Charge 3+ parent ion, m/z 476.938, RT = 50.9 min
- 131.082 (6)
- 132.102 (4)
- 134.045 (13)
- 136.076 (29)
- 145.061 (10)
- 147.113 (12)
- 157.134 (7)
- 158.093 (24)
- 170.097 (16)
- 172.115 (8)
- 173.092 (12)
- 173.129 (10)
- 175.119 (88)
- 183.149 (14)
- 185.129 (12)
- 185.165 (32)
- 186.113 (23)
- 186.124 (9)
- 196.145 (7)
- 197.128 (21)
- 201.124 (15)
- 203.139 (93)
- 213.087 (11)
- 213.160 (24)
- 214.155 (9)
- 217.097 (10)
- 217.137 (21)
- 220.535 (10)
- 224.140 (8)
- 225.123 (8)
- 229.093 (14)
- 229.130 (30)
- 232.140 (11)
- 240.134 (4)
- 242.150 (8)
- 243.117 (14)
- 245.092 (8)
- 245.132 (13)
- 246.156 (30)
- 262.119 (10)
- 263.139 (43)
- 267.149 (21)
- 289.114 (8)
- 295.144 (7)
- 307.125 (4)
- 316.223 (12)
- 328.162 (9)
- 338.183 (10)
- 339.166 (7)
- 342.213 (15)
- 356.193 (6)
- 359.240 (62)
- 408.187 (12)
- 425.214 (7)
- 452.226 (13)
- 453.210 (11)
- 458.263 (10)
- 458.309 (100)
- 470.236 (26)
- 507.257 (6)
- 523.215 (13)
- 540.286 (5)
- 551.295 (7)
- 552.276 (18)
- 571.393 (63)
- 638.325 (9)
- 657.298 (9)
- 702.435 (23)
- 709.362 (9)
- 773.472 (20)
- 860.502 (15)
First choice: QINNVSAMLVLAR
Match probability: 99%
Next best: none
Intensity explained: 58%
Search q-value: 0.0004
Protein match: EGF-containing fibulin-like extracellular matrix protein 2 (EFEMP2, A0A5F5PL54)
Organism: Equus caballus
Stretches of unproven order: Q1-I2
Peak assignments: 175.119 (y1) | 246.156 (y2) | 359.240 (y3) | 458.309 (y4) | 571.393 (y5) | 702.435 (y6) | 773.472 (y7) | 860.502 (y8) | 242.150 (b2) | 356.193 (b3) | 470.236 (b4) | 158.093 (y1-NH3) | 229.130 (y2-NH3) | 342.213 (y3-NH3) | 224.140 (b2-H2O) | 225.123 (b2-NH3) | 338.183 (b3-H2O) | 339.166 (b3-NH3) | 452.226 (b4-H2O) | 453.210 (b4-NH3) | 551.295 (b5-H2O) | 552.276 (b5-NH3) | 638.325 (b6-H2O) | 709.362 (b7-H2O) | 214.155 (a2) | 157.134 (int. LA-CO) | 185.129 (int. LA) | 185.165 (int. LV-CO) | 213.160 (int. LV) | 217.137 (int. ML-CO) | 229.093 (int. NN) | 245.132 (int. ML) | 328.162 (int. NNV)

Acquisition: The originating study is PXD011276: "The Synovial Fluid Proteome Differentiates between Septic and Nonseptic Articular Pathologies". Sampled organism(s): Equus caballus. Experimental condition: material: synovial fluid; health: osteochondrosis; extract: ProteoMiner low-abundance protein enrichment, on-bead tryptic digest. The sample was digested using trypsin. The data come from Q Exactive.